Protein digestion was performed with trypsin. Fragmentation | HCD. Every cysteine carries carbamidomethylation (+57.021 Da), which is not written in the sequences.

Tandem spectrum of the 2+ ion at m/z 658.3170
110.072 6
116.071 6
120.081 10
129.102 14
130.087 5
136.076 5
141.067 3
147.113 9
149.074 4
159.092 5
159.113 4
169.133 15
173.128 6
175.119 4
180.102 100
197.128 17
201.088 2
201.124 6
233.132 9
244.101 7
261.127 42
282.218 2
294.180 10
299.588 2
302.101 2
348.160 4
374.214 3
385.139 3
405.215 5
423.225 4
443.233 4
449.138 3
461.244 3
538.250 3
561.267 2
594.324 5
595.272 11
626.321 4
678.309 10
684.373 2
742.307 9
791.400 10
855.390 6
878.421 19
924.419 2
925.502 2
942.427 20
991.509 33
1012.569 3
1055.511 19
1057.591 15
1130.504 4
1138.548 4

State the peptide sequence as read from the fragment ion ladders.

Neutral precursor mass: 1314.619 Da, from m/z 658.3170 at charge 2+.

y series read C-terminus first; origin at water plus a proton (19.018):
y1 147.113: +128.095 = K
y2 294.180: +147.067 = F
y3 423.225: +129.045 = E
y4 538.250: +115.025 = D
y5 595.272: +57.022 = G
y6 742.307: +147.035 = M(+15.99)
y7 855.390: +113.083 = L/I
y8 942.427: +87.037 = S
y9 1055.511: +113.084 = L/I
Spacing between the final y ion and MH+: 260.12 = a gap that may be L/I + M(+15.99), or P + Y (this step gives no order)

Stepping through the b ions from the N-terminus, beginning from a proton (1.007):
b2 261.127: +260.120 = a gap that may be L/I + M(+15.99), or P + Y (this step gives no order)
b3 374.214: +113.087 = L/I
b4 461.244: +87.030 = S

These singly charged ions give only part of the sequence: (260.120 Da)LSLM[Oxidation]GDEFK. Leu and Ile weigh the same, so both are written L.

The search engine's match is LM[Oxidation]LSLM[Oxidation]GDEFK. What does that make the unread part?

- LM[Oxidation]: calculated 260.119, observed 260.120
Total: 1314.620 Da calculated, 1314.619 Da from the precursor.

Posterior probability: 99%
Ions assigned: b2+ (261.127) | y9-CH4SO+ (991.509) | y8+ (942.427) | y9+ (1055.511) | b2-CH4SO+ (197.128) | y1-H2O+ (129.102) | y5+ (595.272) | y6-CH4SO+ (678.309) | y7-CH4SO+ (791.400) | y2+ (294.180) | imm. F (120.081) | y1+ (147.113) | a2+ (233.132) | y6+ (742.307) | y7+ (855.390) | y3-H2O+ (405.215) | y1-NH3+ (130.087) | int. M[Oxidation]LS (348.160) | b4-H2O+ (443.233) | p-CH4SO++ (626.321) | y10-CH4SO+ (1138.548) | y3+ (423.225) | y4+ (538.250) | b3+ (374.214) | int. M[Oxidation]GDE (449.138) | b4+ (461.244) | int. GDE (302.101) | y8-H2O+ (924.419)